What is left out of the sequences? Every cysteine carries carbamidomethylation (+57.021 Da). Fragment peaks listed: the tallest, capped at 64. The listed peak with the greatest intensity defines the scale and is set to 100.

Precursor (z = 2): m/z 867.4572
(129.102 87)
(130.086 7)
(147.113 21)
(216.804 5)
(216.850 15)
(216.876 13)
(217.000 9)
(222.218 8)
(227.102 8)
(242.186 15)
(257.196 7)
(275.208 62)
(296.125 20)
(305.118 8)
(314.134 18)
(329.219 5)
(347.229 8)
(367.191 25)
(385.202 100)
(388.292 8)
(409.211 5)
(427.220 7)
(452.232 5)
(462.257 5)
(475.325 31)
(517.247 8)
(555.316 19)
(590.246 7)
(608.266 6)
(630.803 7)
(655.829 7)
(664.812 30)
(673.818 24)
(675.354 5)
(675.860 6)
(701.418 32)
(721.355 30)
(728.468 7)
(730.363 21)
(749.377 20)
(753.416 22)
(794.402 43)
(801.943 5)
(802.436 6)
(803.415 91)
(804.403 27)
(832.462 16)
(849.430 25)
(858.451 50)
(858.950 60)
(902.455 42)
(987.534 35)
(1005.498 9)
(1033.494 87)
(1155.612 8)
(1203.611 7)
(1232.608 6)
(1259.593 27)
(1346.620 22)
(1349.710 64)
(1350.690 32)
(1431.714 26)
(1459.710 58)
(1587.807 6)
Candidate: MPRPPPPEMPESLKK
Probability: 99%
Mods: none
Precursor mass error: -0.3 ppm
Backbone bonds with an ion: 10 of 14
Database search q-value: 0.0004
From protein: Phosphate carrier protein, mitochondrial (PSYICH_LOCUS10492, A0A9P0CVK1)
Protein positions: 338-352
Measured neutral mass: 1732.900 Da
Interpreted peaks:
- 129.102: y1-H2O
- 130.086: y1-NH3
- 147.113: y1
- 227.102: int PE
- 242.186: int LK
- 257.196: y2-H2O
- 275.208: y2
- 296.125: int PES-H2O
- 314.134: int PES
- 329.219: int SLK
- 367.191: b3-H2O
- 385.202: b3
- 388.292: y3
- 427.220: int PESL
- 475.325: y4
- 517.247: b9++
- 555.316: int PESLK
- 664.812: b12-H2O++
- 673.818: b12++
- 675.354: y12++
- 675.860: y12++ M+1
- 701.418: y6
- 721.355: b13-H2O++
- 730.363: b13++
- 753.416: y13++
- 794.402: b14++
- 801.943: y14++
- 832.462: y7
- 858.451: parent-H2O++
- 858.950: parent-NH3++
- 902.455: b8
- 1005.498: a9
- 1033.494: b9
- 1155.612: y10
- 1259.593: b11
- 1346.620: b12
- 1349.710: y12
- 1431.714: a13
- 1459.710: b13
- 1587.807: b14

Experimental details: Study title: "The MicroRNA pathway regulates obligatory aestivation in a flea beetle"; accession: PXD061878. Source organism: Psylliodes chrysocephalus. Sample details: material: whole body, adult females (pool of 4). The digesting enzyme was trypsin. The mass spectrometer used was Q Exactive, with HCD as the fragmentation method.